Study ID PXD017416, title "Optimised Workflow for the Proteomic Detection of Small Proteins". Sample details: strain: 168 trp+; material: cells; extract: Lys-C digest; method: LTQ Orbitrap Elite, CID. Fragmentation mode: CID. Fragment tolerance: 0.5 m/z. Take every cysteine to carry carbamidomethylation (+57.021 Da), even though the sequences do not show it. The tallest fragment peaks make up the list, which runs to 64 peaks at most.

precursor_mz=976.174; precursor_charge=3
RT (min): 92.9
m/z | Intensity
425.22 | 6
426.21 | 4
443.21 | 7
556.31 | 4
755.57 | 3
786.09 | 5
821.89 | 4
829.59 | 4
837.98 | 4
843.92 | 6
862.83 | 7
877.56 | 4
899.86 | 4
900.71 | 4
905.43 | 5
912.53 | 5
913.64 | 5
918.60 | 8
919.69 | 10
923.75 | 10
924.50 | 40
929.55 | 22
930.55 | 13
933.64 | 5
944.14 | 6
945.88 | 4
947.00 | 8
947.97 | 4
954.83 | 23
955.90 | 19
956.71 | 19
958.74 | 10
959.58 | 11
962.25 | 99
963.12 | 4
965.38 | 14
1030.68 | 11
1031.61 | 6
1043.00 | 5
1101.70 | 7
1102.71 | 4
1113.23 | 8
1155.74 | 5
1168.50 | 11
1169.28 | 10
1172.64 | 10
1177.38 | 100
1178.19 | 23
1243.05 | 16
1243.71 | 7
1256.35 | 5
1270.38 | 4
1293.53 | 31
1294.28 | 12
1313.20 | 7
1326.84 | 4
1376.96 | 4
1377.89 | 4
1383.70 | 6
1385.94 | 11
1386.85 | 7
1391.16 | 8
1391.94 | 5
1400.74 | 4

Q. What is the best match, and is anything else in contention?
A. [+43.0058]-IGQTMPTALRETGQGGLAATPTGRELEK (0.85)

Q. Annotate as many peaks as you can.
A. b4-H2O = 425.22, b4 = 443.21, b5-H2O = 556.31, y8-NH3 = 912.53, y27+++ = 924.50, y8 = 929.55, y8 isotope = 930.55, y9 = 1030.68, y9 isotope = 1031.61, y10 = 1101.70, y10 isotope = 1102.71, y11-NH3 = 1155.74, y11 = 1172.64, y23++ = 1177.38, y24++ = 1243.05, y25++ = 1293.53, y27++ = 1385.94

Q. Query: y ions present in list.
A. y8, y9, y10, y11, y23, y24, y25 and y27.

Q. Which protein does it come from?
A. Probable L-serine dehydratase, alpha chain (sdaAA, O34607), residues 257 to 284.

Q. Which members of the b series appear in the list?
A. b4.

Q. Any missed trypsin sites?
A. The peptide has 2, after R10 and R24.